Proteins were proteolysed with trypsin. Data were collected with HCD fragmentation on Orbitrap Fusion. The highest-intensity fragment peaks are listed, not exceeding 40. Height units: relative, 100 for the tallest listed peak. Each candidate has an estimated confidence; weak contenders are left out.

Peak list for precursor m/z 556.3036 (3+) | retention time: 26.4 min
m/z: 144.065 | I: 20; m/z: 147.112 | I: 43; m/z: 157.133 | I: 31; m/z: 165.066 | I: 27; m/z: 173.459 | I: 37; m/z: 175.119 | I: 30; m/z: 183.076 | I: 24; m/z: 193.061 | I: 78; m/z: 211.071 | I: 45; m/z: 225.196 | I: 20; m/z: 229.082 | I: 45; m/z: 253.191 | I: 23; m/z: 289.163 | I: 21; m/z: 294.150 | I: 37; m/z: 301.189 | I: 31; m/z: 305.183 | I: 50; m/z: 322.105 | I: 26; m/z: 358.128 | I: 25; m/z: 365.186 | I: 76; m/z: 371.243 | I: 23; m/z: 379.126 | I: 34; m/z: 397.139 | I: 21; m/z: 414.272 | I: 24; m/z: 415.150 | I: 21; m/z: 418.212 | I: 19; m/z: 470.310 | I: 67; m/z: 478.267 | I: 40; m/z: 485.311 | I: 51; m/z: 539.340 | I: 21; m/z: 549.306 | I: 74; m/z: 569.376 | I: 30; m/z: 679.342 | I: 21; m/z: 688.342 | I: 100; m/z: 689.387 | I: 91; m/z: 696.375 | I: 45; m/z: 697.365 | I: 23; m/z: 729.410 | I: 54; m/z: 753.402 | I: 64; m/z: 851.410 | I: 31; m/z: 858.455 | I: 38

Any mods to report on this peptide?
Yes. To be listed: carbamidomethylation on C9.

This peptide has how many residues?
Number of residues: 14.

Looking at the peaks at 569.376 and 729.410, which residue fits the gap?
The gap comes to 160.034. The residue that fits is cysteine (C) with carbamidomethylation, residue mass 160.031.

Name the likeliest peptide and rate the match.
KLPENNIEC[Carbamidomethyl]VVVPR 0.99

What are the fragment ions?
175.12: y1
371.24: y3
470.31: y4
569.38: y5
679.34: b6-NH3
696.38: b6
729.41: y6
858.46: y7

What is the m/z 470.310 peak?
Peak at m/z 470.310, assigned y4: the last 4 residues (VVPR), charge 1+.

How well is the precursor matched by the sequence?
The calculated m/z equals 556.3030; accordingly, the error equals +1.0 ppm.

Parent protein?
[Citrate [pro-3S]-lyase] ligase (citC, D5R9X8), residues 274 to 287.